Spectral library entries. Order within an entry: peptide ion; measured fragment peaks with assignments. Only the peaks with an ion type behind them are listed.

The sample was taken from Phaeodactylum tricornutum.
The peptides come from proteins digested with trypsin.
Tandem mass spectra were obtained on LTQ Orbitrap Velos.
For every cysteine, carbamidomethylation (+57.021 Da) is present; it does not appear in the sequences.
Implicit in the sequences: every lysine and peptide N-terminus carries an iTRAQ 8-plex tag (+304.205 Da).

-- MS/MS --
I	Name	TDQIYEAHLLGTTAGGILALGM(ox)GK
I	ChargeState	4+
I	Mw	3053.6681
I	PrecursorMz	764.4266
    185.129 5 = LA internal
    328.189 6 = y3++
    356.701 5 = y4++
    413.243 12 = y5++
    448.761 6 = y6++
    451.316 9 = y1
    505.301 6 = y7++
    508.337 29 = y2
    591.374 4 = y3-CH4SO
    648.396 17 = y4-CH4SO
    655.373 16 = y3
    688.361 8 = b9++
    712.394 64 = y4
    744.902 12 = b10++
    761.481 4 = y5-CH4SO
    773.412 4 = b11++
    823.939 7 = b12++
    825.477 21 = y5
    865.456 7 = b13-H2O++
    874.462 5 = b13++
    896.516 16 = y6
    900.978 6 = b14-H2O++
    909.980 6 = b14++
    938.491 9 = b15++
    967.002 100 = b16++
    1023.542 64 = b17++
    1080.083 17 = b18++
    1115.603 14 = b19++
Reliability: 0.99